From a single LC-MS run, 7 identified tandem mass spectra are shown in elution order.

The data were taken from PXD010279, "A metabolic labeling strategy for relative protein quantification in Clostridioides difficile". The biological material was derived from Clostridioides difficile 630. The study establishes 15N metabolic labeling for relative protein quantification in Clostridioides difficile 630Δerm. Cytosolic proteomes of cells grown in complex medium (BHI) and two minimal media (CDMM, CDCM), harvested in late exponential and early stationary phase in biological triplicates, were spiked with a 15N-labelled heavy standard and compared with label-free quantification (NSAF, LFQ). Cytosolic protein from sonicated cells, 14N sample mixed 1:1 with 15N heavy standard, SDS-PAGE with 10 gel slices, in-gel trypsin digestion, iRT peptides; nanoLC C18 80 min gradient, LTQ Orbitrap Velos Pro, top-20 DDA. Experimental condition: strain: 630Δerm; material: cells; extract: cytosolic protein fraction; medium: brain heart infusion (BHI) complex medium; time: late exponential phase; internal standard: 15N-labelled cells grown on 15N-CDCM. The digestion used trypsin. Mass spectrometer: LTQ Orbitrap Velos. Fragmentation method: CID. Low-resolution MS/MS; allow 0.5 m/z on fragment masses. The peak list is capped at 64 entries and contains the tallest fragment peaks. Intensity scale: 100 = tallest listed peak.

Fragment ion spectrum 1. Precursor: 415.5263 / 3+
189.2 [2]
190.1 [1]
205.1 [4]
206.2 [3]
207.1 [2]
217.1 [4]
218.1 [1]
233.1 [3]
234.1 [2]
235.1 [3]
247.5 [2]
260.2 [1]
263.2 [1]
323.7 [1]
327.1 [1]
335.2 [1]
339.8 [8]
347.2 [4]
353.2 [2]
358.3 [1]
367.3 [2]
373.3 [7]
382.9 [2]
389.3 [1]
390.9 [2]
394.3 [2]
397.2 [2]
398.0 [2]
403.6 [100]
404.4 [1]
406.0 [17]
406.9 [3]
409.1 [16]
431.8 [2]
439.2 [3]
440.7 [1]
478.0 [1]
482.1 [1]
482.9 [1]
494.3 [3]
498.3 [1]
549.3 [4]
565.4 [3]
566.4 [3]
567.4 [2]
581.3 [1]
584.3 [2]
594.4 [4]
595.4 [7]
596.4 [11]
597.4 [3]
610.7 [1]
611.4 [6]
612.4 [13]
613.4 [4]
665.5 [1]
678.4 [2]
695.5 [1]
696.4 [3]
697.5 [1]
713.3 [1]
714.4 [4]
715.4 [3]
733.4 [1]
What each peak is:
347.2  y(3)+
494.3  y(4)+
339.8  y(6)++
409.1  b(4)+
Proposed peptide: EAAHSAPSFGDR
Reliability: 0.90

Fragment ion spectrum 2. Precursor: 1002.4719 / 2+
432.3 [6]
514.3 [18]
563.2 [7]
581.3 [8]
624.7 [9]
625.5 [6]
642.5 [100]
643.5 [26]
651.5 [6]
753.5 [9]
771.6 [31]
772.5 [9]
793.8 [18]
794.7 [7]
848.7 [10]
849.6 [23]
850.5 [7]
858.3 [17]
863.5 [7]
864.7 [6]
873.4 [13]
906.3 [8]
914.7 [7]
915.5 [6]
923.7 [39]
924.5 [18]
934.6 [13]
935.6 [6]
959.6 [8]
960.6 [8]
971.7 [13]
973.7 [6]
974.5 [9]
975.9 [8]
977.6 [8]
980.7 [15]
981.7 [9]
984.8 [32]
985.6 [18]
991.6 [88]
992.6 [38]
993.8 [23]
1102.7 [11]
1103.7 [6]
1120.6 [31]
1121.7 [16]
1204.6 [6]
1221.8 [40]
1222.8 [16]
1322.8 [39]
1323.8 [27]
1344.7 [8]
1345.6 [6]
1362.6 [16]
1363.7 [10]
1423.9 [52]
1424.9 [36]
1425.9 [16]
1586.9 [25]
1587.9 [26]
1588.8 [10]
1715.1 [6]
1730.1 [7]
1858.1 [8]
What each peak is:
432.3  y(3)+
642.5  y(5)+
771.6  y(6)+
934.6  y(7)+
991.6  y(8)+
1120.6  y(9)+
1221.8  y(10)+
1322.8  y(11)+
1423.9  y(12)+
1586.9  y(13)+
1715.1  y(14)+
858.3  y(14)++
923.7  y(15)++
581.3  b(5)+
1362.6  b(12)+
1858.1  b(16)+
753.5  y(6)-H2O+
973.7  y(8)-H2O+
974.5  y(8)-NH3+
1102.7  y(9)-H2O+
1204.6  y(10)-NH3+
914.7  y(15)-H2O++
563.2  b(5)-H2O+
1344.7  b(12)-H2O+
643.5  y(5)+ M+1
772.5  y(6)+ M+1
935.6  y(7)+ M+1
992.6  y(8)+ M+1
1121.7  y(9)+ M+1
1222.8  y(10)+ M+1
1323.8  y(11)+ M+1
1363.7  b(12)+ M+1
1424.9  y(12)+ M+1
1587.9  y(13)+ M+1
Proposed peptide: SAMQYTTTEGYEPLREK
Reliability: 0.99

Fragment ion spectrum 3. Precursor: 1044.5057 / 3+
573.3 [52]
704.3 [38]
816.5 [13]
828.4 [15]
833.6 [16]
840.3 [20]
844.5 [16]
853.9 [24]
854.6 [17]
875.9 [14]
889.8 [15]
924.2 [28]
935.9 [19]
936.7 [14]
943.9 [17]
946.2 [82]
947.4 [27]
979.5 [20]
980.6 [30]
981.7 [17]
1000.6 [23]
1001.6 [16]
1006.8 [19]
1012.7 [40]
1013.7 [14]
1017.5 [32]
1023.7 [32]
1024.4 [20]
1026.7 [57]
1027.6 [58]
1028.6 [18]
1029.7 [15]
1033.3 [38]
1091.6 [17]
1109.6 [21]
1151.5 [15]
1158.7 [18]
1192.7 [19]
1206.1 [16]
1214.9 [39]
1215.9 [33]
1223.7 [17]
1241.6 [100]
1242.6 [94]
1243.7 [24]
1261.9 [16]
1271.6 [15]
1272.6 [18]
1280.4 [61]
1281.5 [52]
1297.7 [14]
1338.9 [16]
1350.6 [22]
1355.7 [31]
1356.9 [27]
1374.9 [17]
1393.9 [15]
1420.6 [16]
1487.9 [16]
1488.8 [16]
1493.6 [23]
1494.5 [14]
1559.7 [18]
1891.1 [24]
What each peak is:
573.3  y(5)+
704.3  y(6)+
1241.6  y(11)+
1355.7  y(12)+
935.9  y(17)++
1487.9  b(13)+
946.2  b(17)++
1214.9  b(22)++
1280.4  b(23)++
1223.7  y(11)-H2O+
844.5  b(15)-H2O++
1271.6  b(23)-NH3++ or b(23)-H2O++
1242.6  y(11)+ M+1
1356.9  y(12)+ M+1
1488.8  b(13)+ M+1
Proposed peptide: EMVESMSEKPIILAM[+15.9949]ANPTPEIMPEEAK
Reliability: 0.85

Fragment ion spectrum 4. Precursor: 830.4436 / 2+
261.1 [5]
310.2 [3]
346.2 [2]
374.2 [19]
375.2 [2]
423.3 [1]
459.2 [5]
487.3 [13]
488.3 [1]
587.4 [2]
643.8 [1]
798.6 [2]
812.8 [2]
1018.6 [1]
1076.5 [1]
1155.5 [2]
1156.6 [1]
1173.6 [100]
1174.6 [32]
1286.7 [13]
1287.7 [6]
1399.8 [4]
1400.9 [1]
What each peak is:
1173.6  y(10)+
1286.7  y(11)+
1399.8  y(12)+
261.1  b(2)+
374.2  b(3)+
487.3  b(4)+
346.2  a(3)+
459.2  a(4)+
375.2  b(3)+ M+1
488.3  b(4)+ M+1
1174.6  y(10)+ M+1
1287.7  y(11)+ M+1
1400.9  y(12)+ M+1
Proposed peptide: M[+15.9949]LLIPTNEELMIAR
Reliability: 0.90

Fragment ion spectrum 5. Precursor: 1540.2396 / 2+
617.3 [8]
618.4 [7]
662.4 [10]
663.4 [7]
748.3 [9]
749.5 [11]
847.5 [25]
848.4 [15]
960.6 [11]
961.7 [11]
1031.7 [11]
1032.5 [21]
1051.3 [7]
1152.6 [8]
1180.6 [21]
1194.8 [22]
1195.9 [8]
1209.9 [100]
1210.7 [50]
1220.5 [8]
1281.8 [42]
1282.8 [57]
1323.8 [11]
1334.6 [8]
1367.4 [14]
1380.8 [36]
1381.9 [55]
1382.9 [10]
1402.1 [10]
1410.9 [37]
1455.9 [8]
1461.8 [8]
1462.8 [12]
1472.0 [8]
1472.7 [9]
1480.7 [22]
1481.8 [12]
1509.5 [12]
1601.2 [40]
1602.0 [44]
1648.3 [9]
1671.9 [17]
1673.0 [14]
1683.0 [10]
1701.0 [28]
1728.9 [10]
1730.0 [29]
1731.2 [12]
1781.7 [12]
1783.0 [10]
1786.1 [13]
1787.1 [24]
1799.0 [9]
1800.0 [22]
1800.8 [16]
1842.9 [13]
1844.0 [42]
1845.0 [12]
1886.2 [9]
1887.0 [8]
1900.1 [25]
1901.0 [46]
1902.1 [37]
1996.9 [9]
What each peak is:
617.3  y(5)+
748.3  y(6)+
847.5  y(7)+
960.6  y(8)+
1031.7  y(9)+
1194.8  y(10)+
1281.8  y(11)+
1380.8  y(12)+
1671.9  y(15)+
1728.9  y(16)+
1786.1  y(17)+
1842.9  y(18)+
1900.1  y(19)+
1209.9  y(23)++
662.4  b(6)+
1180.6  b(10)+
1799.0  b(18)+
1220.5  b(11)-NH3+
1334.6  b(13)-NH3+
1461.8  b(15)-H2O+
1462.8  b(15)-NH3+
1152.6  a(10)+
848.4  y(7)+ M+1
1195.9  y(10)+ M+1
1673.0  y(15)+ M+1
Proposed peptide: FISSNIPEEYGGGGAGYVSYAIVMEEIAR
Reliability: 0.99

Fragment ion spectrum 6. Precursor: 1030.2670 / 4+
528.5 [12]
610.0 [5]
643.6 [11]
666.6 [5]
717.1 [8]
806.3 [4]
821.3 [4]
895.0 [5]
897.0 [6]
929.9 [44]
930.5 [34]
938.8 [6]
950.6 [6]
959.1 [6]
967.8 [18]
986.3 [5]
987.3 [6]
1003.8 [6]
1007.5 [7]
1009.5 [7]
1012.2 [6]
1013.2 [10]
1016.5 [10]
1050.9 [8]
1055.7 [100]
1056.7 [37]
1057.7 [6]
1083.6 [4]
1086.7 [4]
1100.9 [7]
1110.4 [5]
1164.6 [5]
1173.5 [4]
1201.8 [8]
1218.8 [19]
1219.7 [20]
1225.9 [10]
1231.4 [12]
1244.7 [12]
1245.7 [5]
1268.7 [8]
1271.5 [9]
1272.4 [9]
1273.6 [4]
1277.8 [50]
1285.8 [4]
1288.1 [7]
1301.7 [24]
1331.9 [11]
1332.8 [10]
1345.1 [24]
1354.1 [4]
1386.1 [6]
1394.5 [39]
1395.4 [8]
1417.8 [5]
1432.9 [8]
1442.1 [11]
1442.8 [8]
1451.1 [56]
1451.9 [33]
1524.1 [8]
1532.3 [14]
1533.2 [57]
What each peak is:
1055.7  y(11)+
528.5  y(11)++
1218.8  y(12)+
610.0  y(12)++
1331.9  y(13)+
666.6  y(13)++
1110.4  y(21)++
1285.8  b(12)+
643.6  b(12)++
1432.9  b(13)+
717.1  b(13)++
950.6  b(17)++
986.3  b(18)++
1050.9  b(19)++
1345.1  b(24)++
1394.5  b(25)++
1451.1  b(26)++
1532.3  b(27)++
1201.8  y(12)-NH3+
1442.1  b(26)-H2O++
1231.4  b(22)++ or y(23)++
1056.7  y(11)+ M+1
1332.8  y(13)+ M+1
Proposed peptide: EEGRPVGWSTSVFPQELAEVFDLNVLYPENQAAGVAAK
Reliability: 0.90

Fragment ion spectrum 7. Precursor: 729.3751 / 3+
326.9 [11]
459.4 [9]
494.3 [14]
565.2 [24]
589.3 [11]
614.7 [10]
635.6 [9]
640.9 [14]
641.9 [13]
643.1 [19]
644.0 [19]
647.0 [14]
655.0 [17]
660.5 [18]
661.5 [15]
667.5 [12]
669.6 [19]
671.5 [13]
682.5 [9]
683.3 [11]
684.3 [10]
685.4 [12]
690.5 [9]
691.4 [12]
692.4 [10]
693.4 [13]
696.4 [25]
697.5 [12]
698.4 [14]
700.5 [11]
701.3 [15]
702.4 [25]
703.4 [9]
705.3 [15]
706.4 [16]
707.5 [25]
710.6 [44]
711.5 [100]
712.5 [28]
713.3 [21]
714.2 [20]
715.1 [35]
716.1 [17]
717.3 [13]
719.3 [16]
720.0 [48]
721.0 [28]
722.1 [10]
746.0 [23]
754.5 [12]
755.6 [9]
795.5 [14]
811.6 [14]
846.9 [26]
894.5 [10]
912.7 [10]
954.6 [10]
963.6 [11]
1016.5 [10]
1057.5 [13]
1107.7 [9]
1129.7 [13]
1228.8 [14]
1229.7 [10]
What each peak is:
494.3  y(4)+
565.2  y(5)+
696.4  y(6)+
795.5  y(7)+
894.5  y(8)+
1057.5  y(9)+
707.5  y(13)++
589.3  b(5)+
660.5  b(6)+
1016.5  b(10)+
1129.7  b(11)+
647.0  b(12)++
746.0  b(14)++
811.6  b(15)++
912.7  b(17)++
697.5  y(6)+ M+1
Proposed peptide: IFITNAIAGDIYVVMAMTDK
Reliability: 0.90